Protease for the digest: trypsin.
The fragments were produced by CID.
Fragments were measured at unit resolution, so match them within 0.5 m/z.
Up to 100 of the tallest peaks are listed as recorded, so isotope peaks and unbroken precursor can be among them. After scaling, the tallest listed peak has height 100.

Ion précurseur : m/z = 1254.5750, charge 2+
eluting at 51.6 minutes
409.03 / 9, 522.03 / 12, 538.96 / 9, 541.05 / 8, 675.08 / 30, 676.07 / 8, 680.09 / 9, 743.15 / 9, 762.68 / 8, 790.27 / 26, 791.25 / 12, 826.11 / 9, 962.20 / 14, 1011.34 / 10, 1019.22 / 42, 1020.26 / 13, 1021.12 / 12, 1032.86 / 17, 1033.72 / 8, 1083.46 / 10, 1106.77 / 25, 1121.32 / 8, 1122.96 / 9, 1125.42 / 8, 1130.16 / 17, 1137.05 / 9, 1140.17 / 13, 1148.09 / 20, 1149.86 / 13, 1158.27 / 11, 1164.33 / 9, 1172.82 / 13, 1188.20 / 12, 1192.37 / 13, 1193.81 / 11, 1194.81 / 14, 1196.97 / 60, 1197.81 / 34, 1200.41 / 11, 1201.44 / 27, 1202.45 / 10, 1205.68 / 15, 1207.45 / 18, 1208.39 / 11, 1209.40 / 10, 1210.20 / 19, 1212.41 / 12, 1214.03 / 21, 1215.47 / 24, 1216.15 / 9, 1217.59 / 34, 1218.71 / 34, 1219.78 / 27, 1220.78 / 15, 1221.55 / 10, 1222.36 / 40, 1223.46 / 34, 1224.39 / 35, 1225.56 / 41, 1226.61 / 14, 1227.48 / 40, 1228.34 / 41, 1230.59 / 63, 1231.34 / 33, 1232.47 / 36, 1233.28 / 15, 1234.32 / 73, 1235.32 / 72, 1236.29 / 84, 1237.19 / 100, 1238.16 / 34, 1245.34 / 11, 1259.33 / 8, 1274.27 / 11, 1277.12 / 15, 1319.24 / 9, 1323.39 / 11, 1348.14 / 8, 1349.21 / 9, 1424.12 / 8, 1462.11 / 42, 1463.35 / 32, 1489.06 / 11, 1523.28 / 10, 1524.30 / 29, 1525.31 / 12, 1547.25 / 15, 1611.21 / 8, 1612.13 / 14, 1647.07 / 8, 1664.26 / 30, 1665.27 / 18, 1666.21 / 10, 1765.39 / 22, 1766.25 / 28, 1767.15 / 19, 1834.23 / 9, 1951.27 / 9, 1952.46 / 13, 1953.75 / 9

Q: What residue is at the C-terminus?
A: K (lysine).

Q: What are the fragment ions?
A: [(675.08, "y6"), (790.27, "y7 +D"), (962.20, "y9 +GD"), (1019.22, "y10 +G"), (1148.09, "y11 +E"), (1277.12, "y12 +E"), (1664.26, "y16"), (1765.39, "y17 +T"), (1032.86, "y19^2 +LW"), (1083.46, "y20^2 +T"), (1196.97, "y22^2 +NL"), (743.15, "b6"), (1231.34, "b11"), (1259.33, "y12-H2O"), (538.96, "b5-H2O"), (826.11, "b7-H2O"), (1245.34, "parent-H2O^2"), (676.07, "y6 isotope"), (791.25, "y7 isotope"), (1020.26, "y10 isotope"), (1665.27, "y16 isotope"), (1766.25, "y17 isotope")]

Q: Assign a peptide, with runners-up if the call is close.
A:
- DNLTLWTSDNAEEGGDDIKETGK: confident

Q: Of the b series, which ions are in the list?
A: b6 and b11.